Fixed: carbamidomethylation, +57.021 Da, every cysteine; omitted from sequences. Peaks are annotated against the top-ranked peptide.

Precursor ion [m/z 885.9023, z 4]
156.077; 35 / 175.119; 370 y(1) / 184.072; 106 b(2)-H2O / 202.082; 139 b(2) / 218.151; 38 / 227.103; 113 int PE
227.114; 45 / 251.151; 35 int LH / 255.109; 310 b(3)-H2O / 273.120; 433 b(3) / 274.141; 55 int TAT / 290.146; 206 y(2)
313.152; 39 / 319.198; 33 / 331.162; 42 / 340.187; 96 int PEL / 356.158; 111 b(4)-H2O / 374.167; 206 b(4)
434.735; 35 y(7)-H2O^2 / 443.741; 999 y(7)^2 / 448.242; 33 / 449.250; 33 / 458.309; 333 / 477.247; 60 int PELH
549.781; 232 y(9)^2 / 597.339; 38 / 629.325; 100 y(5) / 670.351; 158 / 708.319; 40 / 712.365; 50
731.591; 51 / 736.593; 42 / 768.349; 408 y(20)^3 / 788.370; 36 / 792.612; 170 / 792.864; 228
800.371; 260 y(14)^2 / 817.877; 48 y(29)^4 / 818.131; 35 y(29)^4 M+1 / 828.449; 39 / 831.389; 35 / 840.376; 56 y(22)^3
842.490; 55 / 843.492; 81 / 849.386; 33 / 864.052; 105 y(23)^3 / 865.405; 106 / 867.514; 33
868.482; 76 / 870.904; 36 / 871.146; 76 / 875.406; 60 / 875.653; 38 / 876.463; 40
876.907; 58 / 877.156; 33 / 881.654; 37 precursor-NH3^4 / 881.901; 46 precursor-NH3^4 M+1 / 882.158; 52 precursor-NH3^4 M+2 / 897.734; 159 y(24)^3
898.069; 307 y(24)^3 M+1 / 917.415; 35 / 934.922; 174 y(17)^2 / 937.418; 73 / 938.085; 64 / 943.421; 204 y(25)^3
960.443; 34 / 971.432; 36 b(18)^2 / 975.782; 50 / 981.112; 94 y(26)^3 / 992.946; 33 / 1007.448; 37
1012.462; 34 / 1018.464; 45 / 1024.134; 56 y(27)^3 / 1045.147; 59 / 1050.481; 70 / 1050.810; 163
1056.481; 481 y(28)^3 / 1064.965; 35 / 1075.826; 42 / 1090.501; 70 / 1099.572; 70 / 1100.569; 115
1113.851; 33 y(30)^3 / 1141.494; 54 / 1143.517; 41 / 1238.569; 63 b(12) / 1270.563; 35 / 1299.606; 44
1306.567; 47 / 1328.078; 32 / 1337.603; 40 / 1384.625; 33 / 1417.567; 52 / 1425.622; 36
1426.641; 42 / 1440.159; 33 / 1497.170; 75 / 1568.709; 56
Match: (carb)-GTATPELHTATDYRDGPDGNSNEPDTRPLEDR
Confidence in the match: near certain, 99%
Chemical formula: C144H222N46O59
Source protein: A-kinase anchor protein 13 (AKAP13, Q12802)
Location: 812-843
Neutral mass: 3539.580 Da

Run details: Sampled organism(s): Homo sapiens. Conditions of this sample: clinical group: histologically normal; time: adult; material: CD4+ T cells; extract: basic reversed-phase peptide fractionation; method: basic reversed-phase fractionation, LTQ Orbitrap Elite; fraction: 11. Proteolysis: trypsin. Peptides were fragmented with HCD.